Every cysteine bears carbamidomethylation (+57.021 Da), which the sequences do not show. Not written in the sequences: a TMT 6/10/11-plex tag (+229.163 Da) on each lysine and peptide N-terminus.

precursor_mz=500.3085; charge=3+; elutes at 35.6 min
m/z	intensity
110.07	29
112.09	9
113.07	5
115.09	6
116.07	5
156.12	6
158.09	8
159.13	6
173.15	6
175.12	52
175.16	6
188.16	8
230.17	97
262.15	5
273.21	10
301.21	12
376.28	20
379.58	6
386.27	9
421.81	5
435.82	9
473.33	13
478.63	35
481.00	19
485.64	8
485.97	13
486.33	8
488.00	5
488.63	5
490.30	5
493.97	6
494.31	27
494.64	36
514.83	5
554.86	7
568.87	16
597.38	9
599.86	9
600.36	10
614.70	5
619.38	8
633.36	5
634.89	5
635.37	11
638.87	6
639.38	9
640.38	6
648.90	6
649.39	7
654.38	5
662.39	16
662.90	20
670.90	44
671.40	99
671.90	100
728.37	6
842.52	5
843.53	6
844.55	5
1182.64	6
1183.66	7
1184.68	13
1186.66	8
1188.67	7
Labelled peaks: 110.07 [imm. H]; 112.09 [imm. R-NH3]; 158.09 [y1-NH3+]; 175.12 [y1+]; 230.17 [tag ion]; 262.15 [y2+]; 273.21 [a1+]; 301.21 [b1+]; 386.27 [b3++]; 435.82 [b4++]; 494.31 [precursor-H2O+++]; 494.64 [precursor-NH3+++]; 568.87 [b6++]; 599.86 [y8++]; 600.36 [y8++ M+1]; 619.38 [b7++]; 654.38 [b8-NH3++]; 662.90 [b8++]; 728.37 [y6+]
Sequence: ALKVEHTSR
Confidence: firm
Mods: only the fixed ones | Formula: C60[13C]8H117N17[15N]2O18 | Error: +0.2 ppm | Explained intensity: 39% | Cleavages seen: 6 of 8 | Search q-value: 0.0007 | From protein: Transcriptional repressor p66 alpha (Gatad2a, Q8CHY6) | Protein positions: 447-455 | Species: Mus musculus | Order taken from the database: L2-K3, E5-H6

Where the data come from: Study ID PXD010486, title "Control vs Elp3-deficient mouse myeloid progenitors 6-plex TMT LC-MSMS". Sample: Mus musculus. The study asks how loss of the tRNA-modifying Elongator subunit Elp3 changes the proteome of mouse bone marrow myeloid progenitors. Three pooled control (Elp3fl/fl) and three Elp3-deficient (Elp3fl/fl vav-iCre) samples were labelled with TMT 6-plex, combined and analysed together. Conditions of this sample: material: bone marrow myeloid progenitor cells (Lineage- Sca1- Kit+); genotypes mixed: control (Elp3 floxed) and Elp3-deficient (Elp3 floxed vav-iCre), 3 each. Protein cleavage by trypsin. MS instrument: Q Exactive.